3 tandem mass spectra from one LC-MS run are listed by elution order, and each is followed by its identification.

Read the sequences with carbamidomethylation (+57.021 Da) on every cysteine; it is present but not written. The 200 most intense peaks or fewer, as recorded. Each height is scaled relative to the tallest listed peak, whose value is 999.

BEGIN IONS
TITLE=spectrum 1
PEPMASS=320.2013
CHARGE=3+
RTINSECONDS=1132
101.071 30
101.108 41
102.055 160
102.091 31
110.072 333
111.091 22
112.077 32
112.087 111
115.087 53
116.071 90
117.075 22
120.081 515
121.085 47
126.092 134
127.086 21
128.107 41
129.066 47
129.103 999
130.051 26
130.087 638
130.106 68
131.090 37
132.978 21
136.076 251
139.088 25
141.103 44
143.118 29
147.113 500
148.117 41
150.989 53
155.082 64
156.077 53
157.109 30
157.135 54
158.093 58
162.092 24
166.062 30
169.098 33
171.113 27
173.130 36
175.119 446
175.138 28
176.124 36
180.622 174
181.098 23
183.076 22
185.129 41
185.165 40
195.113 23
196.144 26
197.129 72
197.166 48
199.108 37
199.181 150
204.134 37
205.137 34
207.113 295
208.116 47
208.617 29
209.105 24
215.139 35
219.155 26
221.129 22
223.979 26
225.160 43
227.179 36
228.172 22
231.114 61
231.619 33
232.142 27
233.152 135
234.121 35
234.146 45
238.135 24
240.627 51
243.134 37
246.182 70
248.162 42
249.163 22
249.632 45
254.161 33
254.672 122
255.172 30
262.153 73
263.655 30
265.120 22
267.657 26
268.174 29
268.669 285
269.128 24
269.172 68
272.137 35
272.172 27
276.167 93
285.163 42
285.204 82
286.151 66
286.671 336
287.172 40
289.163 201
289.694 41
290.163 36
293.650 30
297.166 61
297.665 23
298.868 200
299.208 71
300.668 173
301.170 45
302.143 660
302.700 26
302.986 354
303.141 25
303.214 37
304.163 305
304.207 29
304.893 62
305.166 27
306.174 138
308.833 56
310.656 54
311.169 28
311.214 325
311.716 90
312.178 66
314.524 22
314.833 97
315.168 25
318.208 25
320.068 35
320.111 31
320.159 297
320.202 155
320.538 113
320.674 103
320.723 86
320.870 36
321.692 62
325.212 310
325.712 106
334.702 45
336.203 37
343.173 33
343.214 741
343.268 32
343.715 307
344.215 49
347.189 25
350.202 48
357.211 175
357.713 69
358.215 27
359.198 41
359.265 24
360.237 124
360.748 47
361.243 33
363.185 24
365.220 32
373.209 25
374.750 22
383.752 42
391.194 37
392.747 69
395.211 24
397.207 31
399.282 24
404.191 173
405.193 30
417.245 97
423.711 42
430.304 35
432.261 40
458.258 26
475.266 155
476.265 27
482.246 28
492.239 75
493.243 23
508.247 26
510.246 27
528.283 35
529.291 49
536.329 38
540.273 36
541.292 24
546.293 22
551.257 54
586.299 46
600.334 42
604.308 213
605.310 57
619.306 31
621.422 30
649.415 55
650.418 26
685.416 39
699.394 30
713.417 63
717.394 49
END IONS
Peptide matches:
- RKPM[+15.9949]ALVK - fairly confident
Peak labels: 129.10: y1-H2O | 130.09: y1-NH3 | 147.11: y1 | 298.87: precursor-CH4SO(3+) | 357.21: b6(2+) | 300.67: b5(2+) | 320.20: precursor(3+) | 320.54: precursor(3+) isotope | 112.09: immonium R-NH3 | 285.20: b2 | 246.18: y2 | 357.71: b6(2+) isotope | 130.11: y1-H2O isotope | 713.42: b6 | 649.42: b6-CH4SO | 529.29: b4 | 301.17: b5(2+) isotope | 600.33: b5 | 101.11: immonium K | 148.12: y1 isotope | 685.42: a6 | 536.33: b5-CH4SO | 131.09: y1-NH3 isotope | 320.87: precursor(3+) 2nd isotope | 430.30: y4 | 268.17: b2-NH3 | 358.22: b6(2+) 2nd isotope | 650.42: b6-CH4SO isotope | 359.27: y3 | 228.17: y2-H2O | 314.52: precursor-NH3(3+)

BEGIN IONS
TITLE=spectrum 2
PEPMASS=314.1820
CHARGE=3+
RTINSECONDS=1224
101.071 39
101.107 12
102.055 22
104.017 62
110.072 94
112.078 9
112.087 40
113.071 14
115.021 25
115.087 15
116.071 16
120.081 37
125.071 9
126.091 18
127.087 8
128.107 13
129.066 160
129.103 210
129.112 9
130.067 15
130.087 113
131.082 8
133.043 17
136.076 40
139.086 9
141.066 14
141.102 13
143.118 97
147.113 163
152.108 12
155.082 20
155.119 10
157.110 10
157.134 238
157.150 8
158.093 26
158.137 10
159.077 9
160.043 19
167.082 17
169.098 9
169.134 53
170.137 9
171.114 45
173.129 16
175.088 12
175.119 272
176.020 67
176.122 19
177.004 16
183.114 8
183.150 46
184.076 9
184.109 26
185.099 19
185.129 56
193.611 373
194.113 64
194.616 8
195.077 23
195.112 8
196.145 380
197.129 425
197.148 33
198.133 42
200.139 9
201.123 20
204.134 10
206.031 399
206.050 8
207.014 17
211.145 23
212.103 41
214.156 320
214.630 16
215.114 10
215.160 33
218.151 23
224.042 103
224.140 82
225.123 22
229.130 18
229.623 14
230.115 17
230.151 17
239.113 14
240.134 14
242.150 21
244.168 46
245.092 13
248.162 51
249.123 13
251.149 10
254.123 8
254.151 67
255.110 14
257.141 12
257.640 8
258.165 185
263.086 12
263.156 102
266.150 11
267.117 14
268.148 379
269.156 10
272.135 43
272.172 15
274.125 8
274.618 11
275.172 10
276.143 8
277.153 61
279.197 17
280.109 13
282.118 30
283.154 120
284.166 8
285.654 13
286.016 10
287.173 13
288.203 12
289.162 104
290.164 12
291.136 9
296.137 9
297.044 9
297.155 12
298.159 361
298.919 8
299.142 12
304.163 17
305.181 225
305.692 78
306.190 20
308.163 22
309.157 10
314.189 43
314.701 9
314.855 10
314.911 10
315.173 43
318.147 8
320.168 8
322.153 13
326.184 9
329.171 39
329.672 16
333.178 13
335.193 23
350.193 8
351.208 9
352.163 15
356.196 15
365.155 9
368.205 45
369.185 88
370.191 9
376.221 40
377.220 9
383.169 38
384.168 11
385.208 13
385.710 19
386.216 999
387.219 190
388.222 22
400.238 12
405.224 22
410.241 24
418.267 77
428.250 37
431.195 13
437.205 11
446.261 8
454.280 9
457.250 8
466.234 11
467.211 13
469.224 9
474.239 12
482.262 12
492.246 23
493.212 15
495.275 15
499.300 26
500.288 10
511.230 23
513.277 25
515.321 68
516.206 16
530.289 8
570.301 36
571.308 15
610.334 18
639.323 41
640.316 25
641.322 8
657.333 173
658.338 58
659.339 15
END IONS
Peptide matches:
- VALSGHTQK - fairly confident
Peak labels: 129.10: y1-H2O | 657.33: y6 | 147.11: y1 | 283.15: b6(2+) | 130.09: y1-NH3 | 143.12: a2 | 110.07: immonium H | 658.34: y6 isotope | 171.11: b2 | 639.32: y6-H2O | 376.22: y3 | 329.17: y6(2+) | 101.07: immonium Q | 428.25: b5 | 570.30: y5 | 640.32: y6-NH3 | 513.28: y4 | 410.24: b5-H2O | 385.71: y7(2+) | 329.67: y6(2+) isotope | 659.34: y6 2nd isotope | 571.31: y5 isotope | 495.28: y4-H2O | 285.65: y5(2+) | 101.11: immonium K | 257.14: y4(2+) | 275.17: y2 | 320.17: y6-H2O(2+) | 257.64: y4(2+) isotope | 641.32: y6-NH3 isotope

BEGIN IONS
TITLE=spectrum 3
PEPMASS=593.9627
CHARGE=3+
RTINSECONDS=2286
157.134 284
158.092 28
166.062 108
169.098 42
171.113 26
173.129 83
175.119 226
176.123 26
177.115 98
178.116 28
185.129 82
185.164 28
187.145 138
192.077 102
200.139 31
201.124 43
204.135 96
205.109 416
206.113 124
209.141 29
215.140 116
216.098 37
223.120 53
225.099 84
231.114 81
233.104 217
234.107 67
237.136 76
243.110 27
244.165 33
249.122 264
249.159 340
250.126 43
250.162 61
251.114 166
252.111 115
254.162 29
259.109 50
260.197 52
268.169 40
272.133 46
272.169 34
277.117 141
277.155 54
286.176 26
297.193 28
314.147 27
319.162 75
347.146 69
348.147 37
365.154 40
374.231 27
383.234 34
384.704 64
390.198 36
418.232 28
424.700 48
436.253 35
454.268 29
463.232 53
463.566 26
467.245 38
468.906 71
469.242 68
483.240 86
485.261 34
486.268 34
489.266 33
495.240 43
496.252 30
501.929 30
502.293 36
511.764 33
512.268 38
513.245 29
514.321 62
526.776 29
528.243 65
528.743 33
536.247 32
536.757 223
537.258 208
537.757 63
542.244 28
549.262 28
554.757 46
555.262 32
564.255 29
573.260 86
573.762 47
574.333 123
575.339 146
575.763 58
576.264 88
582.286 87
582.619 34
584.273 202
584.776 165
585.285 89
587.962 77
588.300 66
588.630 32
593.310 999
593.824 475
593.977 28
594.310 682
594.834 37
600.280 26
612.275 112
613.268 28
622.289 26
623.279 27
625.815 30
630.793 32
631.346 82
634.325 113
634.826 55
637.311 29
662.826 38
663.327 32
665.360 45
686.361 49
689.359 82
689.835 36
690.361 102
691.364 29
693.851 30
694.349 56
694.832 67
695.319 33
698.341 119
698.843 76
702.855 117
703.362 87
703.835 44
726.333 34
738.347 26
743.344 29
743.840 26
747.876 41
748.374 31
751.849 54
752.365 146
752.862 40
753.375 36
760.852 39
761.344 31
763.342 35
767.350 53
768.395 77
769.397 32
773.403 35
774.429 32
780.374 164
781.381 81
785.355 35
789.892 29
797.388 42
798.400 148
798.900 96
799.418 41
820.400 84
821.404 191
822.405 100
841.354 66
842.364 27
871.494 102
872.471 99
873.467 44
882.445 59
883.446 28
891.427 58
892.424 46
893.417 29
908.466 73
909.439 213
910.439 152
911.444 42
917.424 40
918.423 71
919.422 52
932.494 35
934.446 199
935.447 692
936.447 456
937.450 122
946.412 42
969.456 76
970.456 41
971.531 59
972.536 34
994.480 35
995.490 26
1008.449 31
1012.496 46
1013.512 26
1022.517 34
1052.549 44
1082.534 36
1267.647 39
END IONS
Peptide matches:
- EFVHSQGLNHEQNIK - confident
Peak labels: 249.12: a2 | 277.12: b2 | 702.86: y12(2+) | 634.33: y11(2+) | 703.36: y12(2+) isotope | 582.29: y10-NH3(2+) | 631.35: y5 | 768.40: y6 | 587.96: precursor-H2O(3+) | 468.91: y12(3+) | 469.24: y12(3+) isotope | 694.83: b12-H2O(2+) | 588.30: precursor-H2O(3+) isotope | 384.70: y6(2+) | 882.45: y7 | 694.35: y12-NH3(2+) | 634.83: y11(2+) isotope | 751.85: b13-H2O(2+) | 767.35: b7-H2O | 260.20: y2 | 259.11: b2-H2O | 1012.50: b9 | 1052.55: y9 | 703.84: b12(2+) | 495.24: b4-H2O | 250.13: a2 isotope | 1267.65: y11 | 760.85: b13(2+) | 502.29: y4 | 785.36: b7 | 994.48: b9-H2O | 489.27: y8-H2O(2+) | 695.32: b12-NH3(2+) | 630.79: b11-H2O(2+) | 769.40: y6 isotope | 588.63: precursor-H2O(3+) 2nd isotope | 501.93: y13(3+) | 625.82: y11-NH3(2+) | 693.85: y12-H2O(2+) | 526.78: y9(2+) | 513.25: b4 | 883.45: y7 isotope | 600.28: b5 | 995.49: b9-H2O isotope

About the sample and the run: The sample under study is from Bombyx mori. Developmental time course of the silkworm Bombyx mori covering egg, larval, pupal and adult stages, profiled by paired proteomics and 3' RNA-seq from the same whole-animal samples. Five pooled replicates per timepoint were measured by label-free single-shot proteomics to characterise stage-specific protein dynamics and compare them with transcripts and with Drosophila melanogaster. Recorded for this sample: material: whole animal; time: pupa, day 3 post-pupation; stage: pupa. Enzyme used for proteolysis: trypsin. Mass spectrometer Orbitrap Exploris 480, fragmentation HCD.